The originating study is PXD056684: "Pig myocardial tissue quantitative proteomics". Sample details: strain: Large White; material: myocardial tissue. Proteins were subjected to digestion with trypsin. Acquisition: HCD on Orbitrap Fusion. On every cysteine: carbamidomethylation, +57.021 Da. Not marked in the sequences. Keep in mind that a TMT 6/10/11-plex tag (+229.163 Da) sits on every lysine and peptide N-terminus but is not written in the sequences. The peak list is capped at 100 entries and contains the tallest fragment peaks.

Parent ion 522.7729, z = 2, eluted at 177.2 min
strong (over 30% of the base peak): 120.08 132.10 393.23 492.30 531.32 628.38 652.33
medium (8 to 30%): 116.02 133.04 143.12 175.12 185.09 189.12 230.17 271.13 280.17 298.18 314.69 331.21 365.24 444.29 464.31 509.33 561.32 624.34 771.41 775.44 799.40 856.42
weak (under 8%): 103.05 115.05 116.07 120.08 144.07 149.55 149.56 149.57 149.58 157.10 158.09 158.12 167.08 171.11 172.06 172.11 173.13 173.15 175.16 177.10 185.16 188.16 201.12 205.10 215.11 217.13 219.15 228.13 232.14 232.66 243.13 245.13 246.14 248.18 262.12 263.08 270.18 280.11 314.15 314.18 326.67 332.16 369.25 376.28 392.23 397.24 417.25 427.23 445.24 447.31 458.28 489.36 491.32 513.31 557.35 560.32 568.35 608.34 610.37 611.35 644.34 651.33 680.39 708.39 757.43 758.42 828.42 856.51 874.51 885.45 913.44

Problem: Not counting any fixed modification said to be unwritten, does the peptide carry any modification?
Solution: No, none to report.

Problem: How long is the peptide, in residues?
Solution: 7 amino acid residues.

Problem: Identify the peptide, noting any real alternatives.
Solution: YVCFGGL (very strong)

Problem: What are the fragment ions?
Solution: GG internal at 115.05 | immonium F at 120.08 | y1 at 132.10 | immonium C(cam) at 133.04 | y2-H2O at 171.11 | FG-CO internal at 177.10 | y2 at 189.12 | FG internal at 205.10 | y3-H2O at 228.13 | cleaved tag at 230.17 | y3 at 246.14 | FGG internal at 262.12 | a1 at 365.24 | b1 at 393.23 | a2 at 464.31 | b2 at 492.30 | a3 at 624.34 | b3 at 652.33 | a4 at 771.41 | b4 at 799.40 | a5 at 828.42 | b5 at 856.42 | a6 at 885.45 | b6 at 913.44

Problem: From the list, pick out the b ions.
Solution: b1, b2, b3, b4, b5 and b6.

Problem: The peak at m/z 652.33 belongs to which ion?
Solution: m/z 652.33 is assigned as b3, that is, the first 3 residues (YVC), charge 1+.